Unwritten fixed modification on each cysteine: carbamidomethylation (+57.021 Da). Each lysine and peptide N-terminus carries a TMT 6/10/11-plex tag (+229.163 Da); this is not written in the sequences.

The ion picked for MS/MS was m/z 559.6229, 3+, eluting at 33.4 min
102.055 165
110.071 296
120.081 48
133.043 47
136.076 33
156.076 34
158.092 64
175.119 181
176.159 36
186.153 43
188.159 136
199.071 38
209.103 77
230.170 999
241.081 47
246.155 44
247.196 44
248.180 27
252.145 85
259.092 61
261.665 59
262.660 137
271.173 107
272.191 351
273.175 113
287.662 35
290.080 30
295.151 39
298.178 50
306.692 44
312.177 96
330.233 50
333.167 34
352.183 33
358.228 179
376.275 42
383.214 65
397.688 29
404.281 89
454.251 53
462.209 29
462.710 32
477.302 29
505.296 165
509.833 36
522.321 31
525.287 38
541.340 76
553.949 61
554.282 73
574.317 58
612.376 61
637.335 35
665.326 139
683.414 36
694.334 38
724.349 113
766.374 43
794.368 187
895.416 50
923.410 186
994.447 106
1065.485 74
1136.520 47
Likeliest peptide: DM(ox)GLM(ox)NAIGLQPR
ID confidence: 40%
Could also be: none of these [60%]
Measured neutral mass: 1675.847 Da
Peak identities:
158.09 y1-NH3
175.12 y1
230.17 whole tag
553.95 parent-NH3+++
554.28 parent-NH3+++ isotope
683.41 y6
895.42 a6
923.41 b6
994.45 b7

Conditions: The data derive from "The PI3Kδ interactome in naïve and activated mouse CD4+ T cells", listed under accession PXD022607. Material from Mus musculus was analysed. Sample conditions: material: CD4+ T cell blasts; extract: streptavidin affinity purification; mixed: p110δ-AviTag vs control pull-down, unstimulated vs TCR-stimulated. Enzyme used for proteolysis: trypsin. Data were collected with HCD fragmentation on Q Exactive Plus.